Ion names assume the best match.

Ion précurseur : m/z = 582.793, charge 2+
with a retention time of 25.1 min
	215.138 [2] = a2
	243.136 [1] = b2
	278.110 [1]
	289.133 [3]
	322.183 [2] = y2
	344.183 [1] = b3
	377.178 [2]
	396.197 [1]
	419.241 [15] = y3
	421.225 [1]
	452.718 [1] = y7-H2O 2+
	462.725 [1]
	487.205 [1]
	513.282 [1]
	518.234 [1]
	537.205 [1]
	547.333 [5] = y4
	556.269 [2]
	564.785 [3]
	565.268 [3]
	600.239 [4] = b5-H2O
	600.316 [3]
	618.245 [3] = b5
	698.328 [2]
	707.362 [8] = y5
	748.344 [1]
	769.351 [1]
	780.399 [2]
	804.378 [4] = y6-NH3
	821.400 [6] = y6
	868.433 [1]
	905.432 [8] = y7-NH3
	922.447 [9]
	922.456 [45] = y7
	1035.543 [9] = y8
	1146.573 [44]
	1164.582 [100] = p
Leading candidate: EITNC[+57.0215]KPFR
ID confidence: 99%
Other candidates: nothing close
Chemical formula: C50H81N15O15S
Explained intensity: 72%
Protein's organism: Caulobacter vibrioides
Specificity: one end was not made by the enzyme
Stretches of unproven order: F8-R9

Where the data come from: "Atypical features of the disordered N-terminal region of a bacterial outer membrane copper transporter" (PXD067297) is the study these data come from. In terms of species, the sample is from Caulobacter vibrioides NA1000. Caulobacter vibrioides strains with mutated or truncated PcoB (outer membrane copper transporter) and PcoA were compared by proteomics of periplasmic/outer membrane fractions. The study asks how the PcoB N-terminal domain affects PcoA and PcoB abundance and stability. Sample details: strain: NA1000; medium: PYE. The proteins had been digested by trypsin. The instrument used was timsTOF Pro.